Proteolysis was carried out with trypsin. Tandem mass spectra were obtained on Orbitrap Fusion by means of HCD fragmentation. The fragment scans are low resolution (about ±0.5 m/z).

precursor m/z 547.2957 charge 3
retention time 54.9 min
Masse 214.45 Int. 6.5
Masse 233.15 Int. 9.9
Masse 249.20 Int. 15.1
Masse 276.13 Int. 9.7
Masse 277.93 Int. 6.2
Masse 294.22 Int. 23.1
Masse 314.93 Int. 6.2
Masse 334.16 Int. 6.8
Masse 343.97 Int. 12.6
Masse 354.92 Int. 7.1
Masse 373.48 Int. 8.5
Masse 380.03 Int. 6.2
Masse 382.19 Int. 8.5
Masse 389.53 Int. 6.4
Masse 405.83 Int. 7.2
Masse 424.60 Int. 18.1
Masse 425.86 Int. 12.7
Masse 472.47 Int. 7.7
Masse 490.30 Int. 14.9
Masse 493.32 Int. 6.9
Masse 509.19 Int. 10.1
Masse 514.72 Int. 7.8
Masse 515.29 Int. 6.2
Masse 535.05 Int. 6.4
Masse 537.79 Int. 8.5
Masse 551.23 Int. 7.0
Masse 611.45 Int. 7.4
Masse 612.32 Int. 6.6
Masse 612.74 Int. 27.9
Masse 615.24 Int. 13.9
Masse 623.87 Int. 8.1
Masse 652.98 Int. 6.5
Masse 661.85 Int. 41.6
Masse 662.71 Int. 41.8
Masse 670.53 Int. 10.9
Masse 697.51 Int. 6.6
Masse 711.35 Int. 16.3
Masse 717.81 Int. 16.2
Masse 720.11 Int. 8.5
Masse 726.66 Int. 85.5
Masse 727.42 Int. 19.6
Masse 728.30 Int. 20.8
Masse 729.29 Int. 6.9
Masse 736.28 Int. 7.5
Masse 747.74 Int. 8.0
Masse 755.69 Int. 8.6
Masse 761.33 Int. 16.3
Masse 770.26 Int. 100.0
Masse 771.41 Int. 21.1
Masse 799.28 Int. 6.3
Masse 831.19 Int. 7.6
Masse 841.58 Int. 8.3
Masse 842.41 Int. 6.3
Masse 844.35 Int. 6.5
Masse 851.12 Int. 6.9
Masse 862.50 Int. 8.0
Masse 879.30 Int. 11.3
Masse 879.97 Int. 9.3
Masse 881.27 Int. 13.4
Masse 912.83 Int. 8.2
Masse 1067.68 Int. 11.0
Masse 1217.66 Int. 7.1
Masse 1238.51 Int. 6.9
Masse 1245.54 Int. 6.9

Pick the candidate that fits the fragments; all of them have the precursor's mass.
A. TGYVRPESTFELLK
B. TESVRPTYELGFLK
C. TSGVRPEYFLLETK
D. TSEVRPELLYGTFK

The answer is D, TSEVRPELLYGTFK. A count of matched b and y ions gives 3 for A, 7 for B, 6 for C and 14 for D.

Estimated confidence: very high, 99%
Annotated peaks: 276.13 -> y2-H2O; 294.22 -> y2; 612.74 -> y10++; 615.24 -> y5; 652.98 -> y11-H2O++; 661.85 -> y11++; 670.53 -> b6; 711.35 -> y6-NH3; 726.66 -> y12++; 728.30 -> y6; 729.29 -> y6 M+1; 747.74 -> b13++; 770.26 -> y13++; 799.28 -> b7; 841.58 -> y7; 1067.68 -> y9; 1245.54 -> b11